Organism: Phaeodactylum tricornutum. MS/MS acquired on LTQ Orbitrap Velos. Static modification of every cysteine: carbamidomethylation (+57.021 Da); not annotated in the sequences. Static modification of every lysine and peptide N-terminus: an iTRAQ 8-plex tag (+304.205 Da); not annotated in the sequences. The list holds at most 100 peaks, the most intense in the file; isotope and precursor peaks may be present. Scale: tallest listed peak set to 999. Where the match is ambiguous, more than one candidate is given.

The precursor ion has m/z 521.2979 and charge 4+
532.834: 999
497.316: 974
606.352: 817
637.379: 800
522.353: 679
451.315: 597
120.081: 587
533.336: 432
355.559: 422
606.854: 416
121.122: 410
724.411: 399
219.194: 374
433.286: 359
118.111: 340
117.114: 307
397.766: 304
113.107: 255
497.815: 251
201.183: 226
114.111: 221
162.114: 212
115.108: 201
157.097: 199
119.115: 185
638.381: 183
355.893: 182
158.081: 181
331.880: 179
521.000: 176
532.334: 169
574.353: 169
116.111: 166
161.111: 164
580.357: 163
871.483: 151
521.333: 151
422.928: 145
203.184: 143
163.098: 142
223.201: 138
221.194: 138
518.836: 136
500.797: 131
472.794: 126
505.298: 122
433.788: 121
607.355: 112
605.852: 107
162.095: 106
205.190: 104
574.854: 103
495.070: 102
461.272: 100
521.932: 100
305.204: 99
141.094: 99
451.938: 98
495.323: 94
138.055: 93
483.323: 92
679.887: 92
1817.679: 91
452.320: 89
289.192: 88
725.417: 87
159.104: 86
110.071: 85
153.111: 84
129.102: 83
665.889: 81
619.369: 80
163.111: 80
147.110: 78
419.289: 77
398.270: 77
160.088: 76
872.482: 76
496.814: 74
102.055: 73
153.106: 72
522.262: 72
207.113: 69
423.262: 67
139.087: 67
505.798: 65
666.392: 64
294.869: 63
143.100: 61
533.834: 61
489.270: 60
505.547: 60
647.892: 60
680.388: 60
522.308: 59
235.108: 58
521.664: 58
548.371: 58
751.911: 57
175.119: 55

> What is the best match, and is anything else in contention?
GKAQAM(ox)FSGEK (prob. 99%)

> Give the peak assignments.
imm. E	102.055
tag reporter	113.107
tag reporter	114.111
tag reporter	115.108
tag reporter	116.111
tag reporter	117.114
tag reporter	118.111
tag reporter	119.115
tag reporter	121.122
internal FS-CO	207.113
internal FS	235.108
b2++	397.766
b2++ M+1	398.270
b3++	433.286
b3++ M+1	433.788
y1	451.315
y1 M+1	452.320
b4++	497.316
b4++ M+1	497.815
precursor-CH4SO++++	505.298
precursor-CH4SO++++ M+1	505.547
precursor-CH4SO++++ M+2	505.798
b5++	532.834
b5++ M+1	533.336
b5++ M+2	533.834
y2	580.357
b6++	606.352
b6++ M+1	606.854
b6++ M+2	607.355
y3-H2O	619.369
y3	637.379
y3 M+1	638.381
b7++	679.887
b7++ M+1	680.388
y4	724.411
y4 M+1	725.417
b9++	751.911
y5	871.483
y5 M+1	872.482

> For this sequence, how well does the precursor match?
Calculated m/z: 521.3000; error: -4.0 ppm.

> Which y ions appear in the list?
y1, y2, y3, y4 and y5.

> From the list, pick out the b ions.
b2, b3, b4, b5, b6, b7 and b9.